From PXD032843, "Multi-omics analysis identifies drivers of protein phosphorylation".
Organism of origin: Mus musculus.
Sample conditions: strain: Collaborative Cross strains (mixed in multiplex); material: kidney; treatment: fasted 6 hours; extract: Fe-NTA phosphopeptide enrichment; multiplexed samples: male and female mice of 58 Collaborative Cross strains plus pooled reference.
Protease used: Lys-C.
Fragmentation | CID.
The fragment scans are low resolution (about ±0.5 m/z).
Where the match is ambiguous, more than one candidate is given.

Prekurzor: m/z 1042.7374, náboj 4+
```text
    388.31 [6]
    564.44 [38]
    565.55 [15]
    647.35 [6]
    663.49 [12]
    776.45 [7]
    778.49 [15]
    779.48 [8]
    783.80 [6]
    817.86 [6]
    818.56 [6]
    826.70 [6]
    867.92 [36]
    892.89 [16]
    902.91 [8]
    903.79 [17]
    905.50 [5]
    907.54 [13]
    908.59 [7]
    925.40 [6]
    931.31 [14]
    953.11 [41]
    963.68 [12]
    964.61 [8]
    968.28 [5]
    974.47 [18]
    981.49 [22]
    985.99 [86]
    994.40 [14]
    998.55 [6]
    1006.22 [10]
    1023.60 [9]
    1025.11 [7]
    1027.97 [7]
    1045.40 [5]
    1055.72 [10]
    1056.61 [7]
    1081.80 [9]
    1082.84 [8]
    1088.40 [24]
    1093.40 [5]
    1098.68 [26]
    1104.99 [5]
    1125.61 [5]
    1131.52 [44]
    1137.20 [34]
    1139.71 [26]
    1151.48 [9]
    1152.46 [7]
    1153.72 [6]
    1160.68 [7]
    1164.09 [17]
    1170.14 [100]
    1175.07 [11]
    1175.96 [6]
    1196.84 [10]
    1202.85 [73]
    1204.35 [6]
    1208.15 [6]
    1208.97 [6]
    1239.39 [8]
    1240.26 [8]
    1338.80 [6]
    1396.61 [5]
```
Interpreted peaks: 564.44 (y(2)), 663.49 (y(3)), 778.49 (y(4)), 907.54 (y(5)), 1151.48 (y(7)), 867.92 (b(14)^2+), 902.91 (b(15)^2+), 1081.80 (b(18)^2+), 1175.07 (b(20)^2+), 1239.39 (b(21)^2+), 963.68 (b(24)^3+), 981.49 (b(7)-H2O), 565.55 (y(2) M+1), 779.48 (y(4) M+1), 908.59 (y(5) M+1), 1152.46 (y(7) M+1)
Rank 1: (+304.21)-C(+57.02)GSGPVHISGQHLVAVEEDAES(+79.97)EDEDEEDVK(+304.21)L
Probability correct: 0.80
Close rivals: (+304.21)-C(+57.02)GS(+79.97)GPVHISGQHLVAVEEDAESEDEDEEDVK(+304.21)L [0.05]
Protein match: Nucleophosmin (Npm1, Q61937)
Organism: Mus musculus